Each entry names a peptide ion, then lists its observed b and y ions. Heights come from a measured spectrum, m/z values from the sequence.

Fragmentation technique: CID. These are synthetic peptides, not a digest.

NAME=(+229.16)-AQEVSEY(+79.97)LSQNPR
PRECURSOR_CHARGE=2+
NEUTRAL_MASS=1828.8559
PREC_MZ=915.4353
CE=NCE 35
质荷比          相对强度 [%]     归属
======================================
272.172      24           y2
301.207      16           b1
386.215      19           y3
429.266      27           b2
514.273      14           y4
543.734      3            y8(2+)
558.308      88           b3
587.250      3            y9(2+)
601.305      29           y5
657.377      82           b4
714.389      23           y6
744.409      20           b5
873.452      58           b6
957.419      33           y7
1086.462     14           y8
1116.481     26           b7
1173.494     100          y9
1229.565     26           b8
1272.562     58           y10
1316.597     3            b9
1401.605     12           y11
1444.656     20           b10
1529.663     1            y12
1558.699     59           b11
1655.752     7            b12
//

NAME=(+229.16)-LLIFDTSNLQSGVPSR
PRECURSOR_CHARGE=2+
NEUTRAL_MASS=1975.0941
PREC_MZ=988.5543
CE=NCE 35
质荷比          相对强度 [%]     归属
======================================
343.254      26           b1
359.204      16           y3
456.338      46           b2
458.272      2            y4
515.294      5            y5
569.422      42           b3
602.326      12           y6
716.491      17           b4
730.384      8            y7
831.518      88           b5
843.468      8            y8
932.565      8            b6
957.511      13           y9
1019.597     4            b7
1044.543     12           y10
1133.640     9            b8
1145.591     100          y11
1246.724     11           b9
1260.618     33           y12
1374.783     11           b10
1407.686     69           y13
1461.815     4            b11
1518.837     5            b12
1520.770     39           y14
1617.905     30           b13
1633.854     33           y15
1801.990     4            b15
//

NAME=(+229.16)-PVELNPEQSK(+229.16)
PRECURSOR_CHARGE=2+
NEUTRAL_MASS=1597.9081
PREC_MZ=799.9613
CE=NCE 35
质荷比          相对强度 [%]     归属
======================================
376.276      11           y1
426.291      21           b2
463.308      20           y2
555.334      76           b3
591.366      30           y3
668.418      44           b4
720.409      7            y4
782.461      95           b5
817.462      100          y5
879.514      3            b6
931.505      48           y6
1008.556     21           b7
1044.589     48           y7
1136.615     10           b8
1173.631     23           y8
1223.647     8            b9
1272.700     6            y9
//